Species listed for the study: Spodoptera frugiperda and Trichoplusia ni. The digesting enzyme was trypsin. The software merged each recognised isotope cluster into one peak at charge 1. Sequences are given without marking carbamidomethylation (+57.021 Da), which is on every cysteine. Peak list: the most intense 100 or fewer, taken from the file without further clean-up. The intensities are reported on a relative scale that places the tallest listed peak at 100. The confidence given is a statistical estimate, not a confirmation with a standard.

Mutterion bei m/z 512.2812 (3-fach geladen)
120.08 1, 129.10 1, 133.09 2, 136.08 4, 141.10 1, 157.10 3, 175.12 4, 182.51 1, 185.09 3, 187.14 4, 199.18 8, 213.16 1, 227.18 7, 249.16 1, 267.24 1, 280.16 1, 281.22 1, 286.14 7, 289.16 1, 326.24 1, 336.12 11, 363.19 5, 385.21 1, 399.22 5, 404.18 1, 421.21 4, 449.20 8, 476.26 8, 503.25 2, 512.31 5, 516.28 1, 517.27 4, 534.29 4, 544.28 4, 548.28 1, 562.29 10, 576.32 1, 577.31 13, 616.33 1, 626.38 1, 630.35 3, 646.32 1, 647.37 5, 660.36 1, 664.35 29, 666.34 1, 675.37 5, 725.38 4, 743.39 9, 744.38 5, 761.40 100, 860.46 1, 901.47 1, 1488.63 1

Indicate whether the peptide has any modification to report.
No modifications to list.

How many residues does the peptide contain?
Its length is 14 residues.

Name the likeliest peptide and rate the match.
LLYGDLVPSTGMIR - firm

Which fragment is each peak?
136.08  Y immonium
157.10  internal PS-CO
175.12  y1+
185.09  internal PS
199.18  a2+
213.16  internal LV
227.18  b2+
280.16  y5-H2O++
286.14  internal GDL
289.16  y5++
336.12  internal YGD
385.21  internal GDLV
449.20  internal LYGD
476.26  y4+
544.28  b5-H2O+
562.29  b5+
577.31  y5+
647.37  a6+
664.35  y6+
675.37  b6+
743.39  y7-H2O+
761.40  y7+
860.46  y8+